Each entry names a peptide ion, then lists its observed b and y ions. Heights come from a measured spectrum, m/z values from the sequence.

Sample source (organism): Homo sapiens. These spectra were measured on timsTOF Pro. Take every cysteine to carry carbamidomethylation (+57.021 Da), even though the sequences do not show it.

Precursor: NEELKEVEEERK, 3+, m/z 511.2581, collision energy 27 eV
(244.09, 34) [b2], (303.21, 19) [y2], (345.67, 44) [y5++], (373.14, 29) [b3], (395.21, 40) [y6++], (432.26, 39) [y3], (459.73, 27) [y7++], (523.78, 83) [y8++], (561.30, 57) [y4], (580.32, 57) [y9++],
(614.31, 20) [b5], (644.84, 74) [y10++], (690.34, 100) [y5], (693.33, 24) [b11++], (709.36, 65) [y11++], (743.36, 25) [b6], (789.41, 30) [y6], (842.43, 4) [b7], (918.45, 22) [y7], (1046.55, 16) [y8]

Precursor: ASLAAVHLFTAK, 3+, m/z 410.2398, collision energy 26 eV
(319.20, 39) [y3], (443.76, 100) [y8++], (466.27, 30) [y4], (479.28, 87) [y9++], (579.35, 88) [y5], (650.36, 51) [b7], (716.41, 23) [y6], (886.51, 61) [y8], (957.55, 47) [y9]

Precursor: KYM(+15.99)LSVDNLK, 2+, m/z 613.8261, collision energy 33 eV
(260.20, 59) [y2], (374.24, 100) [y3], (439.20, 44) [b3], (489.27, 100) [y4], (552.29, 54) [b4], (588.34, 61) [y5], (639.32, 35) [b5], (675.37, 31) [y6], (738.39, 45) [b6], (788.45, 56) [y7],
(853.41, 61) [b7], (935.49, 39) [y8], (967.46, 19) [b8], (1080.54, 37) [b9], (1098.55, 33) [y9]

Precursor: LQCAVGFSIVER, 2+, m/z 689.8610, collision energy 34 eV
(402.18, 39) [b3], (473.22, 87) [b4], (750.41, 33) [y6], (807.44, 97) [y7], (906.50, 47) [y8], (977.54, 24) [y9], (1137.57, 100) [y10]

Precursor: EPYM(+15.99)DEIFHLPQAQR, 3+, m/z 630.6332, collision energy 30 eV
(300.17, 39) [y5++], (356.71, 23) [y6++], (374.21, 16) [y3], (425.24, 22) [y7++], (498.77, 32) [y8++], (502.27, 8) [y4], (537.20, 14) [b4], (555.31, 30) [y9++], (589.74, 32) [b9++], (599.33, 100) [y5],
(619.84, 23) [y10++], (652.23, 19) [b5], (677.35, 20) [y11++], (712.41, 16) [y6], (750.87, 36) [y12++], (781.27, 11) [b6], (832.40, 13) [y13++], (849.47, 7) [y7], (880.92, 17) [y14++], (996.54, 21) [y8],
(1041.42, 4) [b8], (1109.62, 14) [y9], (1238.66, 7) [y10]

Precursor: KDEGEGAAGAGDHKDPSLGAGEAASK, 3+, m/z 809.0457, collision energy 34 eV
(376.22, 31) [y4], (494.26, 100) [y11++], (505.26, 20) [y5], (559.24, 40) [b5], (562.28, 15) [y6], (598.25, 53) [b13++], (616.26, 32) [b6], (633.32, 17) [y7], (662.30, 46) [b14++], (684.35, 45) [y14++],
(687.29, 24) [b7], (690.34, 34) [y8], (719.81, 60) [b15++], (758.33, 16) [b8], (811.86, 48) [b17++], (834.40, 72) [y18++], (869.92, 57) [y19++], (932.43, 52) [b20++], (987.51, 25) [y11], (1025.46, 29) [b22++],
(1026.98, 32) [y23++], (1058.44, 22) [b12], (1102.54, 7) [y12], (1149.02, 41) [y25++], (1195.50, 32) [b13]

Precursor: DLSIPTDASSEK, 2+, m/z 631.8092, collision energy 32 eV
(229.12, 15) [b2], (316.15, 24) [b3], (429.23, 10) [b4], (450.22, 4) [y4], (521.26, 14) [y5], (636.28, 4) [y6], (737.33, 10) [y7], (834.38, 100) [y8], (947.47, 15) [y9], (1034.50, 10) [y10]

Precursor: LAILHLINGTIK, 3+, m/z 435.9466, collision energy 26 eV
(448.27, 88) [y8++], (504.81, 52) [y9++], (532.31, 88) [y5], (548.36, 46) [b5], (561.36, 89) [y10++], (596.87, 62) [y11++], (645.39, 58) [y6], (661.44, 68) [b6], (758.48, 100) [y7], (895.54, 41) [y8],
(1008.62, 29) [y9]

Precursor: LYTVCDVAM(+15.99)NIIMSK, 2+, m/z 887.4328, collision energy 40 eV
(234.14, 37) [y2], (277.15, 96) [b2], (365.19, 79) [y3], (378.20, 72) [b3], (477.27, 100) [b4], (478.27, 81) [y4], (591.35, 30) [y5], (637.30, 8) [b5], (705.40, 14) [y6], (752.33, 40) [b6],
(851.40, 37) [b7], (852.43, 46) [y7], (922.43, 34) [b8], (923.47, 74) [y8], (1022.54, 42) [y9], (1069.47, 8) [b9], (1137.56, 84) [y10], (1183.51, 22) [b10], (1296.60, 18) [b11], (1297.59, 26) [y11],
(1396.66, 16) [y12], (1409.68, 31) [b12], (1497.71, 29) [y13], (1627.75, 27) [b14]

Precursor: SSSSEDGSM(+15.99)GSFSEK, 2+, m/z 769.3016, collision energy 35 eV
(276.16, 57) [y2], (349.14, 19) [b4], (363.19, 44) [y3], (478.18, 66) [b5], (510.26, 70) [y4], (593.20, 46) [b6], (597.29, 33) [y5], (650.23, 37) [b7], (654.31, 51) [y6], (737.26, 65) [b8],
(801.34, 73) [y7], (884.29, 40) [b9], (888.38, 58) [y8], (941.32, 31) [b10], (945.40, 100) [y9], (1028.35, 57) [b11], (1060.43, 48) [y10], (1189.47, 72) [y11], (1276.50, 54) [y12], (1363.53, 48) [y13]

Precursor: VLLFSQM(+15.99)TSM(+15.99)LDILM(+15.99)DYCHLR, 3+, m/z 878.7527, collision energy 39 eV
(213.16, 24) [b2], (288.20, 68) [y2], (326.24, 100) [b3], (374.68, 52) [y5++], (425.26, 43) [y3], (473.31, 38) [b4], (505.71, 55) [y7++], (560.34, 31) [b5], (562.25, 75) [y8++], (585.29, 32) [y4],
(618.80, 30) [y9++], (676.31, 44) [y10++], (688.40, 29) [b6], (748.36, 8) [y5], (806.37, 62) [y12++], (835.44, 7) [b7], (849.89, 45) [y13++], (863.38, 60) [y6], (900.41, 7) [y14++], (936.49, 16) [b8],
(973.93, 41) [y15++], (1010.42, 20) [y7], (1037.96, 39) [y16++], (1081.47, 57) [y17++], (1123.50, 7) [y8], (1155.01, 30) [y18++], (1211.55, 23) [y19++], (1268.09, 19) [y20++], (1398.66, 39) [b12]